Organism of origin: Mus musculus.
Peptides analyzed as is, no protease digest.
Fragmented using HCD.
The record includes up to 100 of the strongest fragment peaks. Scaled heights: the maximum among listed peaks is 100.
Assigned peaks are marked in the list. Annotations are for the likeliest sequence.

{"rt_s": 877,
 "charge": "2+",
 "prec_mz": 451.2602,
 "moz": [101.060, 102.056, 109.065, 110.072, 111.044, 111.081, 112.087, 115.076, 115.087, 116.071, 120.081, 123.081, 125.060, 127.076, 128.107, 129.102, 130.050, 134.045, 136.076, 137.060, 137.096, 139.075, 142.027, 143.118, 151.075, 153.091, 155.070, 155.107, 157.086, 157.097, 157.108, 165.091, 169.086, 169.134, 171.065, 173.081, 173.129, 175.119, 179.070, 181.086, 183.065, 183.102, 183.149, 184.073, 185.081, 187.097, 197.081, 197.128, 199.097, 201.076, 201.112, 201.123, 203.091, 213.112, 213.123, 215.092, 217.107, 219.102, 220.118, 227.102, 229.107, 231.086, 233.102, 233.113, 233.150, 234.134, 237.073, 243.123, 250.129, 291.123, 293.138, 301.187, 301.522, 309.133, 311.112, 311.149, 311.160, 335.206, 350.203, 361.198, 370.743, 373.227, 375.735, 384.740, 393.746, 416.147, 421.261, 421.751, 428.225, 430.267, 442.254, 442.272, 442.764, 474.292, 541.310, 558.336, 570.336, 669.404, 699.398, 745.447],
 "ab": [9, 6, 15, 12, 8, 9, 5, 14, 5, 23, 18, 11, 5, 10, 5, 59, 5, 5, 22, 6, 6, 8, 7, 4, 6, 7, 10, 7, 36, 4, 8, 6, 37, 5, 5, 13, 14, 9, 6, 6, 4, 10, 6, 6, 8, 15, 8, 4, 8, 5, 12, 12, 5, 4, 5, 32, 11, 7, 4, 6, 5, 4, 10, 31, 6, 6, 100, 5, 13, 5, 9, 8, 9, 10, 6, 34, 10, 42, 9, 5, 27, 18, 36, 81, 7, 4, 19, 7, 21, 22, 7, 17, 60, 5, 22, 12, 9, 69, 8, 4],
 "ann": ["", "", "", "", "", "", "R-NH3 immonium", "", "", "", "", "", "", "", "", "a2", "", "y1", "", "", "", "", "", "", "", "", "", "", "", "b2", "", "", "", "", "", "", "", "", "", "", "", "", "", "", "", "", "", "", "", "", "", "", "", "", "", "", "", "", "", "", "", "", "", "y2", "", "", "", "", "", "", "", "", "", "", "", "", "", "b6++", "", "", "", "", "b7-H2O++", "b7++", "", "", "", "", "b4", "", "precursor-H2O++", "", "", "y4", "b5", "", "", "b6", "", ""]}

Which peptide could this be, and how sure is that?
VGRDLKVD
Chance of being right: 95%

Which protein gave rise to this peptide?
Leukotriene A-4 hydrolase (Lta4h, P24527), residues 604 to 611.

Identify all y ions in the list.
y1, y2 and y4.

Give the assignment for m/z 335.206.
The ion at m/z 335.206 is b6++, corresponding to the first 6 residues (VGRDLK), charge 2+.

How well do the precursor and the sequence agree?
We calculate m/z 451.2587, so the error is +3.3 ppm.